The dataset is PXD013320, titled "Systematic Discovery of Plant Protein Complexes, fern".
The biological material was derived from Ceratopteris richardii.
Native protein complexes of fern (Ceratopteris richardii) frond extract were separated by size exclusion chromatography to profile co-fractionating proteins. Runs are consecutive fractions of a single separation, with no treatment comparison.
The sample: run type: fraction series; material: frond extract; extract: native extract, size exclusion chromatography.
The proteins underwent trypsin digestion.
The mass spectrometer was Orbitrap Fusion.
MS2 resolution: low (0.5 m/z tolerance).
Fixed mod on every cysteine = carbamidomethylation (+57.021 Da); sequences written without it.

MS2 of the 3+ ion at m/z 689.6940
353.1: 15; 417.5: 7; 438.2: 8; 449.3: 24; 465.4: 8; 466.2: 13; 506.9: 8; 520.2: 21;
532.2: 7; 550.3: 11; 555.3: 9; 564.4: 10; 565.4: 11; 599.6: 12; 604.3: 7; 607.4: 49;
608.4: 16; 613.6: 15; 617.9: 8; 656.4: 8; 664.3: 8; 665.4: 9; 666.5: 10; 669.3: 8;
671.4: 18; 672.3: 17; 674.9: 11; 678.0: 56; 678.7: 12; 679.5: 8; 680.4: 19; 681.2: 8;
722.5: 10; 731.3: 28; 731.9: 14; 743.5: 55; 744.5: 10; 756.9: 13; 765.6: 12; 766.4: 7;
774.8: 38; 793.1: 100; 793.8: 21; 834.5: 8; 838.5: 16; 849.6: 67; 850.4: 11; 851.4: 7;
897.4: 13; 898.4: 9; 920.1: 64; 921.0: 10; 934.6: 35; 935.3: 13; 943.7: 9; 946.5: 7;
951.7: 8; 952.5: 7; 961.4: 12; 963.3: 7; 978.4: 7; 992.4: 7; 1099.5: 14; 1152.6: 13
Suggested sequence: QAGLIVTWVSDPMHGNTIK
How sure: firm
Alternatives: none
Modified residues: none
Precursor error: -0.8 ppm
Protein match: Phospho-2-dehydro-3-deoxyheptonate aldolase (KP509_04G015600, A0A8T2UY97)
Species: Ceratopteris richardii
Observed mass: 2066.060 Da
Residues whose order the peaks leave open: Q1-A2, G3-L4, T7-V9, P12-M13, G15-K19
Assignments: 532.2 y5 | 669.3 y6 | 897.4 y8 | 449.3 y8++ | 506.9 y9++ | 1099.5 y10 | 550.3 y10++ | 743.5 y13++ | 793.1 y14++ | 849.6 y15++ | 934.6 y17++ | 353.1 b4-NH3 | 465.4 b5-H2O | 466.2 b5-NH3 | 564.4 b6-H2O | 565.4 b6-NH3 | 665.4 b7-H2O | 1152.6 b11-H2O | 898.4 y8 isotope